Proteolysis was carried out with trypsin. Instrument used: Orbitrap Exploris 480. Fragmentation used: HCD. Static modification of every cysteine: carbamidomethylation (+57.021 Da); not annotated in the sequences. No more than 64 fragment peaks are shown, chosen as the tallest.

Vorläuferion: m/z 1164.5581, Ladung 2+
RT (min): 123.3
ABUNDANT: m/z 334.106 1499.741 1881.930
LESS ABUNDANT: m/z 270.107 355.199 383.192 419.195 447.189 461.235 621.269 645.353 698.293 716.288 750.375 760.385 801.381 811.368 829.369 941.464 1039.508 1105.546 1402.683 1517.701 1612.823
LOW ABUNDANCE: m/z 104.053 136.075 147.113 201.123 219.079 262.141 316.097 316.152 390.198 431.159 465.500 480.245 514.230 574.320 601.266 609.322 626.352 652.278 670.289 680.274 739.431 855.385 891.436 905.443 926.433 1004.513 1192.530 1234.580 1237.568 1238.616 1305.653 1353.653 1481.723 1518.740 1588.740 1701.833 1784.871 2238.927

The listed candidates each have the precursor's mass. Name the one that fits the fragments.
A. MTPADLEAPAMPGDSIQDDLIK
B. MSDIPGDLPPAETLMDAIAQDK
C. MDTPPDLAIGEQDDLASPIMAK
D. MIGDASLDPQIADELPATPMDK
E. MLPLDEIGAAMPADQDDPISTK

MSDIPGDLPPAETLMDAIAQDK, labeled B. The matched b and y ions number 6 for A, 26 for B, 1 for C, 2 for D and 1 for E.

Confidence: almost certain
Labelled peaks:
* 104.053 = imm. M
* 147.113 = y1
* 219.079 = b2
* 262.141 = y2
* 270.107 = internal PGD
* 316.097 = b3-H2O
* 316.152 = internal SDI
* 334.106 = b3
* 383.192 = internal DIPG
* 390.198 = y3
* 419.195 = a4
* 447.189 = b4
* 461.235 = y4
* 480.245 = internal PGDLP
* 574.320 = y5
* 601.266 = b6
* 609.322 = internal PPAETL
* 645.353 = y6
* 698.293 = b7-H2O
* 716.288 = b7
* 750.375 = y14^2+
* 760.385 = y7
* 801.381 = a8
* 811.368 = b8-H2O
* 829.369 = b8
* 891.436 = y8
* 926.433 = b9
* 941.464 = y18^2+
* 1004.513 = y9
* 1105.546 = y10
* 1234.580 = y11
* 1305.653 = y12
* 1402.683 = y13
* 1481.723 = y14-H2O
* 1499.741 = y14
* 1612.823 = y15
* 1784.871 = y17
* 1881.930 = y18